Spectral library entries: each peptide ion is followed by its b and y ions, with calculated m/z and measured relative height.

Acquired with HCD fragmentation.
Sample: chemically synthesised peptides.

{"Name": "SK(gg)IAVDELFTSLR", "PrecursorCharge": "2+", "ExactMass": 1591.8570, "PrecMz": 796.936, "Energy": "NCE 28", "mzs": [175.119,288.203,330.177,375.235,443.261,476.283,514.298,613.367,623.351,728.394,736.435,753.420,857.436,865.478,970.520,980.505,1079.573,1117.589,1150.610,1218.636,1263.694,1418.753], "intensities": [5,2,43,7,55,12,22,22,15,4,10,5,3,15,7,57,42,4,100,3,74,1], "ion": ["y1","y2","b2","y3","b3","y4","b4","b5","y5","b6","y6","y12 2+","b7","y7","b8","y8","y9","b9","y10","b10","y11","b12"]}

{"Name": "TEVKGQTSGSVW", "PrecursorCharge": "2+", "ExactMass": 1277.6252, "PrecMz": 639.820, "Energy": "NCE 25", "mzs": [205.097,231.098,304.166,330.166,391.198,416.214,448.219,488.241,515.282,537.775,636.299,643.341,744.389,831.421,888.442,949.474,975.474,1048.542,1074.543], "intensities": [100,29,26,4,5,4,4,19,4,8,6,11,10,8,8,11,50,20,90], "ion": ["y1","b2","y2","b3","y3","b8 2+","y4","b10 2+","b5","b11 2+","y6","b6","b7","b8","b9","y9","b10","y10","b11"]}

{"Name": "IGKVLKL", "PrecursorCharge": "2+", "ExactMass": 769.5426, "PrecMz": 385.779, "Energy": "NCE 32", "mzs": [132.102,171.113,260.197,299.208,300.726,320.231,329.237,373.281,398.276,472.349,511.360,600.444,639.455,657.466], "intensities": [32,12,56,19,10,3,32,28,100,25,18,12,8,100], "ion": ["y1","b2","y2","b3","y5 2+","b6 2+","y6 2+","y3","b4","y4","b5","y5","b6","y6"]}

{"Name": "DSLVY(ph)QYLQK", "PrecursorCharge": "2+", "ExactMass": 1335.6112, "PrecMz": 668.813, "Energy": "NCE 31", "mzs": [147.113,203.066,275.171,316.150,388.255,415.219,511.241,551.319,567.783,658.248,679.377,786.307,922.407,949.370,1021.475,1134.559], "intensities": [12,14,15,30,15,6,22,17,16,2,14,1,100,2,56,6], "ion": ["y1","b2","y2","b3","y3","b4","y7 2+","y4","y8 2+","b5","y5","b6","y6","b7","y7","y8"]}

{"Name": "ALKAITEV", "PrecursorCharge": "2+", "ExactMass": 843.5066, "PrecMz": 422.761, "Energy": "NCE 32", "mzs": [118.086,185.128,247.129,313.223,348.177,384.261,497.345,598.392,660.393,727.435], "intensities": [100,29,5,22,5,37,19,15,24,13], "ion": ["y1","b2","y2","b3","y3","b4","b5","b6","y6","b7"]}

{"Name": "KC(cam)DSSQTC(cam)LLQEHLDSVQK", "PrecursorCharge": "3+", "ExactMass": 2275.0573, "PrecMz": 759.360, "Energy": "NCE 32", "mzs": [147.113,275.171,289.133,374.240,404.160,413.725,461.272,491.192,540.726,576.299,578.224,598.817,689.383,706.282,785.898,794.348,807.330,826.442,849.928,850.890,908.404,936.960,951.920,955.484,967.361,994.473,1074.488,1080.445,1083.543,1193.529,1196.627,1450.630,1469.742,1570.789], "intensities": [94,51,23,14,34,29,69,14,20,69,20,20,77,46,17,43,49,100,17,29,71,17,43,77,57,26,34,89,66,43,80,20,23,17], "ion": ["y1","y2","b2","y3","b3","y7 2+","y4","b4","b9 2+","y5","b5","y10 2+","y6","b6","y13 2+","b13 2+","b7","y7","y14 2+","b14 2+","b15 2+","y16 2+","b16 2+","y8","b8","y17 2+","y18 2+","b9","y9","b10","y10","b12","y12","y13"]}

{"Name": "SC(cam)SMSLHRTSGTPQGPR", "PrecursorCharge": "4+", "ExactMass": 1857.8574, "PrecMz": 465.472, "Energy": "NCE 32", "mzs": [175.119,248.070,272.172,277.656,329.193,335.102,435.861,457.252,508.928,528.781,537.939,554.305,574.253,591.282,597.310,602.763,653.287,653.852,697.368,712.374,762.889], "intensities": [22,35,18,85,100,5,4,63,3,11,11,63,3,6,35,18,32,3,70,4,15], "ion": ["y1","b2","y2","y5 2+","y3","b3","b12 3+","y4","y14 3+","y10 2+","y15 3+","y5","b10 2+","y16 3+","y11 2+","b11 2+","b12 2+","y12 2+","y13 2+","y7","y14 2+"]}

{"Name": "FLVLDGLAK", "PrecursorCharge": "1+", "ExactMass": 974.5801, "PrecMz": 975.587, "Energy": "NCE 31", "mzs": [147.113,218.150,261.160,331.234,360.228,388.255,503.282,616.366,645.361,715.435], "intensities": [29,23,72,17,51,100,60,55,40,28], "ion": ["y1","y2","b2","y3","b3","y4","y5","y6","b6","y7"]}

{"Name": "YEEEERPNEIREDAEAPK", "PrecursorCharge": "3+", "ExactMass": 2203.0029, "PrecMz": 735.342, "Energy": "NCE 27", "mzs": [244.166,315.203,514.772,515.282,845.371,945.411,980.930], "intensities": [50,17,33,33,17,50,100], "ion": ["y2","y3","y9 2+","y5","b13 2+","b15 2+","b16 2+"]}

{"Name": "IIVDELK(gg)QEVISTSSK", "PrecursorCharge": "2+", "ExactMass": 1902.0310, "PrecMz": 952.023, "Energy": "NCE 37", "mzs": [147.113,227.175,234.145,321.177,326.244,422.225,441.271,509.257,570.313,622.341,667.370,683.397,721.409,850.452,978.510,1220.648,1333.732,1577.802], "intensities": [17,98,27,43,7,31,16,100,25,55,4,8,33,40,47,25,10,7], "ion": ["y1","b2","y2","y3","b3","y4","b4","y5","b5","y6","y11 2+","b6","y7","y8","y9","y10","y11","y13"]}

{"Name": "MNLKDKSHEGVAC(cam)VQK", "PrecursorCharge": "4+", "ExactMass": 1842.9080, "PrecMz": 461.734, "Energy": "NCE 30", "mzs": [147.113,267.639,275.171,303.157,361.847,374.240,380.854,414.880,477.745,487.270,495.921,533.615,534.270,542.266,557.769,570.777,571.630,605.308,620.311,621.817,655.830,679.330,704.376,735.845,743.378,761.397,799.920,890.440], "intensities": [41,7,28,15,10,35,7,9,9,4,5,7,96,19,17,19,55,100,19,11,25,25,12,10,16,51,5,21], "ion": ["y1","y4 2+","y2","y5 2+","b9 3+","y3","b10 3+","y11 3+","b8 2+","b4","y13 3+","y14 3+","y4","b9 2+","y10 2+","b10 2+","y15 3+","y5","b11 2+","y11 2+","b12 2+","y12 2+","y6","b13 2+","y13 2+","y7","y14 2+","y8"]}

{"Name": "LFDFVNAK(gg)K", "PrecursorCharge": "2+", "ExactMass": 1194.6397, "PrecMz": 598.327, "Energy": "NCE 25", "mzs": [261.160,376.187,389.251,460.288,468.251,523.255,541.785,574.331,622.324,673.399,736.366,807.404,820.468,935.495,1082.563], "intensities": [41,32,7,10,5,8,15,41,8,35,1,2,25,100,11], "ion": ["b2","b3","y2","y3","y7 2+","b4","y8 2+","y4","b5","y5","b6","b7","y6","y7","y8"]}

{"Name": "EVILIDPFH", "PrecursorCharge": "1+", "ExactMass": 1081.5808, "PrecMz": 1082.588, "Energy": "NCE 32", "mzs": [156.077,229.118,303.145,342.202,400.198,455.286,515.225,568.370,628.309,741.393,854.477], "intensities": [67,23,20,44,100,26,39,4,11,7,6], "ion": ["y1","b2","y2","b3","y3","b4","y4","b5","y5","y6","y7"]}

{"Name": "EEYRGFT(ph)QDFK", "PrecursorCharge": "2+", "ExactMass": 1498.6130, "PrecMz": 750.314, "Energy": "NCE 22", "mzs": [147.113,294.181,409.208,537.267,578.257,621.271,782.347,922.371,1206.446,1353.515], "intensities": [15,100,10,27,9,46,7,7,46,12], "ion": ["y1","y2","y3","y4","b4","y9 2+","b6","y7","b9","b10"]}